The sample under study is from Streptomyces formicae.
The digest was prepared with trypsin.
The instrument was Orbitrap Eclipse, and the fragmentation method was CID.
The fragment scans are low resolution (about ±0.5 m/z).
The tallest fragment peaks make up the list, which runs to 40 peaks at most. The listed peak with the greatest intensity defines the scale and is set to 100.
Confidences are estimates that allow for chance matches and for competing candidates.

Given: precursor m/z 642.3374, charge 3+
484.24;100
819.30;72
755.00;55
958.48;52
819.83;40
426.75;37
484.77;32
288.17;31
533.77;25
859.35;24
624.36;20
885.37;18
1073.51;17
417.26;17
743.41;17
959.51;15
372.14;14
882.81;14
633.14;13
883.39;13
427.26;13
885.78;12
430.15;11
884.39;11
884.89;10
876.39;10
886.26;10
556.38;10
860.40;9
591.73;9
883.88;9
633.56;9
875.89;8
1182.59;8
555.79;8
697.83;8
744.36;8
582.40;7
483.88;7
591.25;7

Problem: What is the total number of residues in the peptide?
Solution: The peptide has 13 residues.

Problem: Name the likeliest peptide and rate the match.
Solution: {"(tmtpro)-RYLDDVPTEDEIR": 0.99}

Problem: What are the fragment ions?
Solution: {"288.17": "y2", "417.26": "y3", "426.75": "b4²⁺", "430.15": "y7²⁺", "484.24": "b5²⁺", "533.77": "b6²⁺", "582.40": "b7²⁺", "624.36": "b2", "633.14": "b8²⁺", "697.83": "b9²⁺", "755.00": "b10²⁺", "819.30": "b11²⁺", "859.35": "y7", "860.40": "y7 13C", "876.39": "b12²⁺", "958.48": "y8", "959.51": "y8 13C", "1073.51": "y9"}

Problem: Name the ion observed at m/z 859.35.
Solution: The ion observed at m/z 859.35 is y7. It represents the last 7 residues (PTEDEIR), charge 1+.

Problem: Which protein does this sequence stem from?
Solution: Arsenate reductase (KY5_2204, A0A291Q6I9), residues 30 to 42.